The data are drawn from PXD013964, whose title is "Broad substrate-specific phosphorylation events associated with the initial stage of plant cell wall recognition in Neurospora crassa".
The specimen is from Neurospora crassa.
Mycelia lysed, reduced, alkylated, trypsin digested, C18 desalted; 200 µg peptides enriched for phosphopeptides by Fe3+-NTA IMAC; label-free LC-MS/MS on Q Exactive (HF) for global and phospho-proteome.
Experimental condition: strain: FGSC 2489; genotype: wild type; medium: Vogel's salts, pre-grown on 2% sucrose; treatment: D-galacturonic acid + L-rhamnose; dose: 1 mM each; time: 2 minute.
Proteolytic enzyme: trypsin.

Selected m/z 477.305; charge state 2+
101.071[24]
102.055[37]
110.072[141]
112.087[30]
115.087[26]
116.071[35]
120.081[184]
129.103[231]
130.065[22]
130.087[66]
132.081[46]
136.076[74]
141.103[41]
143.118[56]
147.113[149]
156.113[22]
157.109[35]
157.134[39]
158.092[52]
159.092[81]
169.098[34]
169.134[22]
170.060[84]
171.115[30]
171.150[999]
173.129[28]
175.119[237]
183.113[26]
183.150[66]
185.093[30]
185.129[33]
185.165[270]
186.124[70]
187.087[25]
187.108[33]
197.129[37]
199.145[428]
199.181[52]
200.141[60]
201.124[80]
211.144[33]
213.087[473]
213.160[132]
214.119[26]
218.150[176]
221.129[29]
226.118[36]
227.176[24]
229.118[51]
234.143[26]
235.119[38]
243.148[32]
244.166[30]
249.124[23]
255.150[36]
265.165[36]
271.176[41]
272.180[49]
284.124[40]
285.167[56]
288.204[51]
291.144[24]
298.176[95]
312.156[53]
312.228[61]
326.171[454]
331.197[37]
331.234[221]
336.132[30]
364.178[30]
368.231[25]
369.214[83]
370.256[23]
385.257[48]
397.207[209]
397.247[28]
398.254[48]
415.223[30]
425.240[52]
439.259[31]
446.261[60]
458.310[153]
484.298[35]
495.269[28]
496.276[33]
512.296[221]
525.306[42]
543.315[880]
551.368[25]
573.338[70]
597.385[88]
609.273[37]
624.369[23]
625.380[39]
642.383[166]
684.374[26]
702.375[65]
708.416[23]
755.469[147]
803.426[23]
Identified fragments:
129.103 y1-H2O+
130.087 y1-NH3+
147.113 y1+
171.150 a2+
199.145 b2+
200.141 y2-H2O+
201.124 y2-NH3+
218.150 y2+
312.156 int(VPD)
312.228 b3+
326.171 int(PDI)
331.234 y3+
397.207 int(PDIA)
425.240 int(IVPD)
446.261 y4+
525.306 y5-H2O+
543.315 y5+
624.369 y6-H2O+
642.383 y6+
755.469 y7+
Best hit: VVIVPDIAK
Probability correct: 99%
Close rivals: nothing close
PTMs: none
Molecular formula: C45H80N10O12
Bond coverage: 7 of 8
Taxon: Neurospora crassa
Observed mass: 952.595 Da
Residues the ladder does not order: none